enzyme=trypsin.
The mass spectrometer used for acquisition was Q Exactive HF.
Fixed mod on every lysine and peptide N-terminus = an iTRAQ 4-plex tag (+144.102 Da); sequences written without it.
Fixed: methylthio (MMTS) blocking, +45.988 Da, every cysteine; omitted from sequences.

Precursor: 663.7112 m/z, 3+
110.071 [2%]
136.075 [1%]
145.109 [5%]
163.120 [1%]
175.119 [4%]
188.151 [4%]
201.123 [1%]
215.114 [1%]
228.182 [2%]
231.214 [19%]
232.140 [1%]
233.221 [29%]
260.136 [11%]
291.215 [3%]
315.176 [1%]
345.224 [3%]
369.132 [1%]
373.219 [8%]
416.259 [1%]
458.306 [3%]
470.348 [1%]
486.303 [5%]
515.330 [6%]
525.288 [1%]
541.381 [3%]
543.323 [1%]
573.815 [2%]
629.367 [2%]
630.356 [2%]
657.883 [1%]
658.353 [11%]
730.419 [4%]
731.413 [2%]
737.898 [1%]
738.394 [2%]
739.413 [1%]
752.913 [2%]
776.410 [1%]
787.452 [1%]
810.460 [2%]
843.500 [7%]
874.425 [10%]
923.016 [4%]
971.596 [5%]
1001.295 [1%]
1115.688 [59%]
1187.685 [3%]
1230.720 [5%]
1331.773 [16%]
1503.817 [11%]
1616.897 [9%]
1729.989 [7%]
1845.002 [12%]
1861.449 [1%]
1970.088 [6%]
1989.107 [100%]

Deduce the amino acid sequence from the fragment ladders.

Precursor (3+) at m/z 663.7112: neutral mass 1988.112 Da.

Stepping through the y ions from the C-terminus, beginning from water plus a proton (19.018):
y1 175.119: +156.101 = R
y2 232.140: +57.021 = G
y3 345.224: +113.084 = L/I
y4 416.259: +71.035 = A
y5 515.330: +99.071 = V
y6 629.367: +114.037 = N
y7 730.419: +101.052 = T
y8 843.500: +113.081 = L/I
y9 1115.688: +272.188 = K(+144.10)
y10 1230.720: +115.032 = D
y11 1331.773: +101.053 = T
y13 1503.817: +172.044 = possibly D + G
y14 1616.897: +113.080 = L/I
y15 1729.989: +113.092 = L/I
Whole peptide (MH+) minus the last y ion: 259.13 = D with the terminal +144.10

Start at 1.007 (a proton) and follow the b series from the N-terminus:
b1 260.136: +259.129 = D with the terminal +144.10
b2 373.219: +113.083 = L/I
b3 486.303: +113.084 = L/I
b4 543.323: +57.020 = G
b5 658.353: +115.030 = D
b7 874.425: +216.072 = possibly D + T, or E + S

matched_peptide = DLLGDTDKLTNVALGR; calculated_mass = 1988.115 Da. The ladders do not distinguish L from I.

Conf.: 99%
Peak annotations:
1989.107 parent+
1115.688 y9+
1331.773 y11+
260.136 b1+
658.353 b5+
1503.817 y13+
874.425 b7+
1616.897 y14+
373.219 b2+
1729.989 y15+
843.500 y8+
515.330 y5+
486.303 b3+
145.109 tag ion
1230.720 y10+
730.419 y7+
175.119 y1+
345.224 y3+
458.306 a3+
630.356 b9++
629.367 y6+
573.815 b8++
232.140 y2+
416.259 y4+
543.323 b4+
657.883 y11-NH3++
215.114 y2-NH3+
737.898 b11++